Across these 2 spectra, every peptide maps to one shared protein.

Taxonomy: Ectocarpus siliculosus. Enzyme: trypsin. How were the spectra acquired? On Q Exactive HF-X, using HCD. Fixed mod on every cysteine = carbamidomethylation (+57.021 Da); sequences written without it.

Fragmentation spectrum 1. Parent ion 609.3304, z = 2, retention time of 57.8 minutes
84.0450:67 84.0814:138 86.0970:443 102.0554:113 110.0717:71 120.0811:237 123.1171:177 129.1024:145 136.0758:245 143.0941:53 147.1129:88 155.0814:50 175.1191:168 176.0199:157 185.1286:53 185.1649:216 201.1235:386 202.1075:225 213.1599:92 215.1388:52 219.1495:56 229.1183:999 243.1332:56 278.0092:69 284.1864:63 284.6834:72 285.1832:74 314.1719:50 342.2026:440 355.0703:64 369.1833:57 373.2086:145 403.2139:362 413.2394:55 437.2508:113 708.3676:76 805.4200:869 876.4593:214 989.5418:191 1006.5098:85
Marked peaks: {"175.1191": "y1 +R", "437.2508": "y3 +YV", "708.3676": "y6 +GVD", "805.4200": "y7 +P", "403.2139": "y7^2", "876.4593": "y8 +A", "989.5418": "y9 +L", "229.1183": "b2 +VE", "342.2026": "b3 +L", "413.2394": "b4 +A", "201.1235": "a2", "155.0814": "PG internal", "185.1286": "LA internal", "215.1388": "EL-CO internal", "243.1332": "EL internal", "314.1719": "ELA internal", "84.0450": "Imm-E-H2O", "86.0970": "Imm-L/I", "102.0554": "Imm-E", "136.0758": "Imm-Y"}
Best candidate: VELAPGVDYVR [firm]

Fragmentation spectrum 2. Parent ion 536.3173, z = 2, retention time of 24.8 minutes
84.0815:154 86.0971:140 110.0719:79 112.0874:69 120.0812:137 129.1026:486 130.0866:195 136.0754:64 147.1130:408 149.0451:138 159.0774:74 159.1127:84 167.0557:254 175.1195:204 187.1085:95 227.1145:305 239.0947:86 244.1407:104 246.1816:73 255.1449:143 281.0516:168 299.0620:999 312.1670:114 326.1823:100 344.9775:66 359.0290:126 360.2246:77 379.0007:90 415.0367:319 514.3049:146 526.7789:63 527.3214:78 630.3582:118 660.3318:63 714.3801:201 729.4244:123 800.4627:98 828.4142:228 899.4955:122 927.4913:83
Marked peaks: {"175.1195": "y1 +R", "630.3582": "y6", "729.4244": "y7 +V", "244.1407": "b2 +SR", "800.4627": "b8", "255.1449": "y2-NH3", "312.1670": "y3-NH3", "227.1145": "b2-NH3", "326.1823": "b3-NH3", "112.0874": "Imm-R-NH3"}
Best candidate: SRVVTVTGPR [firm]

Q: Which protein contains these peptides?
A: Large ribosomal subunit protein uL6 alpha-beta domain-containing protein (Esi_0010_0136, D8LC26).

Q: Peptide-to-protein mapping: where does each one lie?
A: SRVVTVTGPR (22-31), VELAPGVDYVR (122-132).

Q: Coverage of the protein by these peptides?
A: Of the 189 residues in the protein, the peptides cover 21, or 11%.